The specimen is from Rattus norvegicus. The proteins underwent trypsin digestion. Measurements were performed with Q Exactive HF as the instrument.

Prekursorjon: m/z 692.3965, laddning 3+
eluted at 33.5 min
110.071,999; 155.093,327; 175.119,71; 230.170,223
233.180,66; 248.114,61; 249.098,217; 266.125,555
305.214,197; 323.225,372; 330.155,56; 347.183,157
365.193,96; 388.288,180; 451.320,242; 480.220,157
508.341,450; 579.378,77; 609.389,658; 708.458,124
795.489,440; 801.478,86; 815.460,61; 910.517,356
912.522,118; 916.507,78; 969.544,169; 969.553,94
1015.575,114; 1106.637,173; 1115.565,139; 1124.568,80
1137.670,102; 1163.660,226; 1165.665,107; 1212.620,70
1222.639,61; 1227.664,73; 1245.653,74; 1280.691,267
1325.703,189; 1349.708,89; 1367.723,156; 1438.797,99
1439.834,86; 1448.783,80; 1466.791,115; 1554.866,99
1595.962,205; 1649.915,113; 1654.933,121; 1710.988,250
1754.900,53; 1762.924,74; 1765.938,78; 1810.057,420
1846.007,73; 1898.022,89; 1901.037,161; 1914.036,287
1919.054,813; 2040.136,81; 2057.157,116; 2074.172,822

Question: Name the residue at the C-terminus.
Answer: K (lysine).

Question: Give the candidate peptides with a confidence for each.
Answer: HQVDK(+304.21)GPVDSVTGK(+304.21) (confidence 0.99)

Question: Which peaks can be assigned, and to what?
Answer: 110.07 is immonium H | 248.11 is b2-H2O | 249.10 is b2-NH3 | 266.13 is b2 | 305.21 is tag ion | 347.18 is b3-H2O | 365.19 is b3 | 451.32 is y1 | 480.22 is b4 | 508.34 is y2 | 609.39 is y3 | 708.46 is y4 | 795.49 is y5 | 910.52 is y6 | 912.52 is b5 | 969.54 is b6 | 969.55 is y13²⁺ | 1106.64 is y8 | 1137.67 is a8 | 1163.66 is y9 | 1165.67 is b8 | 1280.69 is b9 | 1349.71 is b10-H2O | 1367.72 is b10 | 1438.80 is a11 | 1448.78 is b11-H2O | 1466.79 is b11 | 1595.96 is y10 | 1710.99 is y11 | 1810.06 is y12